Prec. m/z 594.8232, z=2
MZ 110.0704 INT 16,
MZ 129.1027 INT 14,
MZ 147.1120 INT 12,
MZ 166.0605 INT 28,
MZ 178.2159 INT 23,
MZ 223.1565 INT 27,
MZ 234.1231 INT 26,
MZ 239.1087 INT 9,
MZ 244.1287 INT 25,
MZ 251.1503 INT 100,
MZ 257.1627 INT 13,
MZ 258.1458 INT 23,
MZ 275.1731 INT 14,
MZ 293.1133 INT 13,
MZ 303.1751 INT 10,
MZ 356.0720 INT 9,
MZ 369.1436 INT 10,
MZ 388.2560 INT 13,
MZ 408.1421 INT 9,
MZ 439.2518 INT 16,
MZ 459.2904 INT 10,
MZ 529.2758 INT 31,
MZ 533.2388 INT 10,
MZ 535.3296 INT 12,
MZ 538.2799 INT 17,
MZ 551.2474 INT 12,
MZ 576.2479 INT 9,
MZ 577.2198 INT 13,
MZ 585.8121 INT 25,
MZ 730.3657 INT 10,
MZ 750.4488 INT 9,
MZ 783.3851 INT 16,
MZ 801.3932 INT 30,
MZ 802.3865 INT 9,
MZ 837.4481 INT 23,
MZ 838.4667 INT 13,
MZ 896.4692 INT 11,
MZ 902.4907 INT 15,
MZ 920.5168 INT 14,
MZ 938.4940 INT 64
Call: LHTSYQAIQK
Assignment confidence: 0.99
Modified residues: none | Elemental formula: C53H85N15O16 | Calculated monoisotopic mass: 1187.6299 Da | Matched intensity: 61% | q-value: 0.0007 | Measured neutral mass: 1187.632 Da | Order not fixed by the main ion series: S4-Q6
Peak identities: 110.0704 [imm H], 129.1027 [y1-H2O], 147.1120 [y1], 223.1565 [a2], 251.1503 [b2], 257.1627 [y2-H2O], 258.1458 [y2-NH3], 275.1731 [y2], 388.2560 [y3], 459.2904 [y4], 529.2758 [y9-H2O 2+], 538.2799 [y9 2+], 585.8121 [parent-H2O 2+], 730.3657 [b6], 783.3851 [b7-H2O], 801.3932 [b7], 837.4481 [y7], 896.4692 [b8-H2O], 938.4940 [y8]

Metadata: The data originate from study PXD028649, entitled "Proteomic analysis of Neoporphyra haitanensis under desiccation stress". Species sampled: Pyropia haitanensis. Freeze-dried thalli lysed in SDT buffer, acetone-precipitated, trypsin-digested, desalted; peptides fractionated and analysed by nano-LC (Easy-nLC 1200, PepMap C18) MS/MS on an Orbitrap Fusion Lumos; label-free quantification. The sample: material: thalli; treatment: desiccation to 5% relative water content. The peptides result from digestion with trypsin. The instrument was Orbitrap Fusion Lumos, and the fragmentation method was HCD.